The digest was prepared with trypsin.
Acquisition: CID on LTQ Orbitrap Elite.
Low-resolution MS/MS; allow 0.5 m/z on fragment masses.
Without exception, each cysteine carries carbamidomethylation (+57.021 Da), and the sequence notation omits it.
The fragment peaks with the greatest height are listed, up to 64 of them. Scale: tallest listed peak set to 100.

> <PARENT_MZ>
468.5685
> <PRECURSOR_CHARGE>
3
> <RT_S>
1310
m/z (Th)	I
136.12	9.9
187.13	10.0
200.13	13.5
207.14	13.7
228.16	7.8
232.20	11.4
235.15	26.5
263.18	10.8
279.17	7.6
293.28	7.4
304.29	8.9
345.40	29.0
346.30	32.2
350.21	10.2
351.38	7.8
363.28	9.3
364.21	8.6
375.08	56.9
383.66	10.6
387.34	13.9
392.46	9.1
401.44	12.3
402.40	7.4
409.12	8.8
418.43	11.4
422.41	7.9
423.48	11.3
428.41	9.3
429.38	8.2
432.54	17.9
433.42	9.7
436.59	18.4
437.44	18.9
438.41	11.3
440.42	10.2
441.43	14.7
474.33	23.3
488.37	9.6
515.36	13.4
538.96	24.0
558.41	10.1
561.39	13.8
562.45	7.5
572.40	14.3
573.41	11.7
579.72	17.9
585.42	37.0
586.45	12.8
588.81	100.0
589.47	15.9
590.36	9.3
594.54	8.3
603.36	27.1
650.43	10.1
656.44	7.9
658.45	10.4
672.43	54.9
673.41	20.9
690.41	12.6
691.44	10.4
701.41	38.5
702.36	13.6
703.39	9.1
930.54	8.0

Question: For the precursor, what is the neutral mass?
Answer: 1402.684 Da, calculated as (m/z − 1.00728) × 3.

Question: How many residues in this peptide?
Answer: The peptide has 12 residues.

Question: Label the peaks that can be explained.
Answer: {"imm Y": 136.12, "a(2)": 200.13, "b(2)": 228.16, "y(2)": 304.29, "a(3)": 363.28, "y(3)": 375.08, "b(7)^2+": 401.44, "y(4)": 474.33, "b(9)^2+": 515.36, "y(10)^2+": 588.81, "y(5)": 603.36, "b(8)": 930.54}

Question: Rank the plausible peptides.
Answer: NIYHSSVEVAER [99%]

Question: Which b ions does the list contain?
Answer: b2, b7, b8 and b9.

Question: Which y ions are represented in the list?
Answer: y2, y3, y4, y5 and y10.

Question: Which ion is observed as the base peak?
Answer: m/z 588.81 represents y(10)^2+, namely the last 10 residues (YHSSVEVAER), charge 2+.

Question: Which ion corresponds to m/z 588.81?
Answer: That's y(10)^2+ at m/z 588.81, in other words the last 10 residues (YHSSVEVAER), charge 2+.